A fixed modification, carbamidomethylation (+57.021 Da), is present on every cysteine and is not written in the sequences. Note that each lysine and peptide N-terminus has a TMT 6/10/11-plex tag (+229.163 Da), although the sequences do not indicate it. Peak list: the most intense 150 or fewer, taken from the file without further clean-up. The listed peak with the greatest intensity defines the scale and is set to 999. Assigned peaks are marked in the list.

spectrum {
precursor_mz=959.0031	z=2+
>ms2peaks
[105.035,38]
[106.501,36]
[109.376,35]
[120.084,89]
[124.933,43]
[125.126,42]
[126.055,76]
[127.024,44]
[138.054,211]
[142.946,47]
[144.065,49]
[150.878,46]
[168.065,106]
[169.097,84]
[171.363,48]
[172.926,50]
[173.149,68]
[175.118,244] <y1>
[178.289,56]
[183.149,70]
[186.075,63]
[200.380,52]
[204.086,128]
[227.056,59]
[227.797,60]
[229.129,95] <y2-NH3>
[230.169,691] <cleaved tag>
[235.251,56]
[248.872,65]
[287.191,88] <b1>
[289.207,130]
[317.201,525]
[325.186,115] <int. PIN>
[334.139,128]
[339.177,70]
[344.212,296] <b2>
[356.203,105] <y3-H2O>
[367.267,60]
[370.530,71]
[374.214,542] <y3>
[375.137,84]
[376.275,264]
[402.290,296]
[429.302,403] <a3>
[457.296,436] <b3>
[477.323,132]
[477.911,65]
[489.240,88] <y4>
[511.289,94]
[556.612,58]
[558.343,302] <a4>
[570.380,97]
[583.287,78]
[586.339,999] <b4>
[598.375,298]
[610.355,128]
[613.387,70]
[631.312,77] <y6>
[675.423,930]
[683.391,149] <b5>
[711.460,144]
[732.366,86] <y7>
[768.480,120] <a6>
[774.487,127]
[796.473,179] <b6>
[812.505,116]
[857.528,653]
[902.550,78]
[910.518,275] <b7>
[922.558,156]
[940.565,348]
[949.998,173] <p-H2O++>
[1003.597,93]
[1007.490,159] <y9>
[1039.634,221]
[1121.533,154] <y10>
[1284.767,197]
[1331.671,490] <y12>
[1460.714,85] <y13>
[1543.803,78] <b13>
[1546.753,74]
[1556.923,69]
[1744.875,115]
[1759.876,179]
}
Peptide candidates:
- GGLEPINFQTAADQAR - 99%
Calculated mass: 1915.9955 Da
Precursor error: -2.0 ppm
Share of listed intensity explained: 45%
Bonds covered: 12 of 15
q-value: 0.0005
From protein: Ovalbumin (SERPINB14, P01012)
Protein's organism: Gallus gallus
Measured neutral mass: 1915.992 Da

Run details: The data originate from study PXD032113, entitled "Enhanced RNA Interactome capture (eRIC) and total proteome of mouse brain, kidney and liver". The sample originates from Mus musculus. The sample: strain: C57BL/6J; genotype: wild type. The sample was digested using trypsin. What were the spectra measured on? Orbitrap Fusion Lumos.